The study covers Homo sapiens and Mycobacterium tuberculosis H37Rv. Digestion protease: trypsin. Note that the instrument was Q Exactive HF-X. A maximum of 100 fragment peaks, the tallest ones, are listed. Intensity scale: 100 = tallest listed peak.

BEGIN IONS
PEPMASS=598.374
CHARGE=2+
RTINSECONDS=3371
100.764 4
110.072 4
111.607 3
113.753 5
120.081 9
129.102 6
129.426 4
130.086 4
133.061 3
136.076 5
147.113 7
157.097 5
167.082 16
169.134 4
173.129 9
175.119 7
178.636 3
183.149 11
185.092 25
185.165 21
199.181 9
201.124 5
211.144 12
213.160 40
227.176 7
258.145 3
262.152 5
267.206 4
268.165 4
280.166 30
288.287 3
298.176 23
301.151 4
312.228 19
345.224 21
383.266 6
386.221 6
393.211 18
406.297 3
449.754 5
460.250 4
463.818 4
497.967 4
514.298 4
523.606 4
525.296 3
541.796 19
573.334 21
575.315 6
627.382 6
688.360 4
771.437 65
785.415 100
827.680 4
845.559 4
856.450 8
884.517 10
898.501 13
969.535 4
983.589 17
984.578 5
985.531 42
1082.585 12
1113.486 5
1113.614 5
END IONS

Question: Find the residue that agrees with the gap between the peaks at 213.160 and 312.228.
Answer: The match is valine (V): gap 99.068, residue mass 99.068.

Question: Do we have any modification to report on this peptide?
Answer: None.

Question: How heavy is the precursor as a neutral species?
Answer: 1194.733 Da, found by subtracting 1.00728 from the m/z and multiplying the difference by 2.

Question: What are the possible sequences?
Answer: VLVLPVAIESR
How sure: high

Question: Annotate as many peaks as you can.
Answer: y1 = 175.119, a2 = 185.165, b2 = 213.160, y2 = 262.152, internal PVA = 268.165, b3 = 312.228, y7++ = 386.221, y5 = 575.315, y7 = 771.437, y8 = 884.517, y9 = 983.589

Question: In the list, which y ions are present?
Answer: y1, y2, y5, y7, y8 and y9.

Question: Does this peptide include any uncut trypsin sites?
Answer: No site was missed.